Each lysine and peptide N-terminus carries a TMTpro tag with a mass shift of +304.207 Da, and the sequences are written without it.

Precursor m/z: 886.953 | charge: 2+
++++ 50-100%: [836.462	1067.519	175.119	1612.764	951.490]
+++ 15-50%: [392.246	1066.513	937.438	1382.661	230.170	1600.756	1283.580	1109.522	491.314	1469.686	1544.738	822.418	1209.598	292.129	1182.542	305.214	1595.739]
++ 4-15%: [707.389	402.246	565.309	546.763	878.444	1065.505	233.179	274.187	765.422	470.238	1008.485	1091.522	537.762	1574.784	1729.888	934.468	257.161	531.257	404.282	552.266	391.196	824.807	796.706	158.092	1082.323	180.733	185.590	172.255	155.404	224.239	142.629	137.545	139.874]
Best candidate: SVTDDDATVYQVR
Confidence in the match: secure
Next best: none
Chemical formula: C69[13C]7H122N18[15N]2O28
Intensity explained: 51%
Bond coverage: 11 of 12
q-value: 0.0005
From protein: Titin (Ttn, A2ASS6)
Position in protein: 32780-32792
Taxon: Mus musculus
Neutral mass: 1771.891 Da
Peptide ends: one end was not made by the enzyme
Residues the ladder does not order: T3-D4
Labelled peaks:
158.092 y1-NH3
175.119 y1
257.161 y2-NH3
274.187 y2
292.129 int YQ
305.214 cleaved tag
391.196 int VYQ
392.246 b1
402.246 y3
491.314 b2
565.309 y4
707.389 b4
765.422 y6
822.418 b5
836.462 y7
878.444 parent-NH3^2
934.468 y8-NH3
937.438 b6
951.490 y8
1008.485 b7
1066.513 y9
1091.522 b8-H2O
1109.522 b8

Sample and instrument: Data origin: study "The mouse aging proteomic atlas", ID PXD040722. Source species: Mus musculus. Experimental condition: strain: C57BL/6J; genotype: wild type; mixed in run: ages 6, 15, 24 and 30 months. The protease used was trypsin. Which instrument? Orbitrap Fusion Lumos.